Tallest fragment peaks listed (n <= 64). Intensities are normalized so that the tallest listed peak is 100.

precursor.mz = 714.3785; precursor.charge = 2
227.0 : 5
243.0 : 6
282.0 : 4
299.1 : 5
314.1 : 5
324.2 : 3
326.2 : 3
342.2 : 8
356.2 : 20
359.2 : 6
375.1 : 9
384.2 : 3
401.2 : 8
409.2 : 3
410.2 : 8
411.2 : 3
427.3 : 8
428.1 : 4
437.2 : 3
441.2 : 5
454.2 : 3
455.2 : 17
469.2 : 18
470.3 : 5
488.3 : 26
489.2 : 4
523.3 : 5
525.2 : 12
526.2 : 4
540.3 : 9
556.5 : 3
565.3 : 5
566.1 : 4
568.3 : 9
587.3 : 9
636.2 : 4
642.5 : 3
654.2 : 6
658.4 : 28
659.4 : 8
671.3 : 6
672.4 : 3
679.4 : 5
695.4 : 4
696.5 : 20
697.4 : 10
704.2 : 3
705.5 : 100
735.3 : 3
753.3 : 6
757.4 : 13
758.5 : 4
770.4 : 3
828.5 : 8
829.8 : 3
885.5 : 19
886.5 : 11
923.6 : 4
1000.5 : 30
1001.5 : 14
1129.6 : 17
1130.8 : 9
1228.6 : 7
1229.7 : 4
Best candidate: QAVEN(+0.98)GAVAVIAER
Confidence: 99%
Modified residues: deamidation on N5 | Monoisotopic mass: 1426.7416 Da | Backbone bonds with an ion: 10 of 13 | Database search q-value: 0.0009 | From protein: UDP-N-acetylmuramoyl-L-alanyl-D-glutamate--2,6-diaminopimelate ligase (murE, A0A7V9Z4W7) | Taxon: Thermaerobacillus caldiproteolyticus | Precursor neutral mass: 1426.742 Da | Residues the ladder does not order: Q1-A2, A12-R14
Labelled peaks:
y3 375.1
y4 488.3
y5 587.3
y6 658.4
y7 757.4
y8 828.5
y9 885.5
y10 1000.5
y11 1129.6
y11 2+ 565.3
y12 1228.6
b3 299.1
b7 671.3
b8 770.4
b3-NH3 282.0
b4-H2O 410.2
b5-H2O 525.2
b7-NH3 654.2
b8-NH3 753.3
parent-H2O 2+ 705.5
y4 isotope 489.2
y6 isotope 659.4
y7 isotope 758.5
y9 isotope 886.5
y10 isotope 1001.5
y11 isotope 1130.8
y12 isotope 1229.7

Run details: Organism(s): Thermaerobacillus caldiproteolyticus. Conditions of this sample: strain: 1A02591; material: culture supernatant (secretome); medium: casein medium (0.3% casein, 0.2% yeast extract, artificial seawater, pH 7.5); time: 12 h growth at 55°C; extract: TCA/acetone precipitated proteins, trypsin digest; genome: JAEILW000000000. Cleavage enzyme: trypsin. MS instrument: LTQ Orbitrap Elite | fragmentation: CID. Fragment tolerance: 0.5 m/z.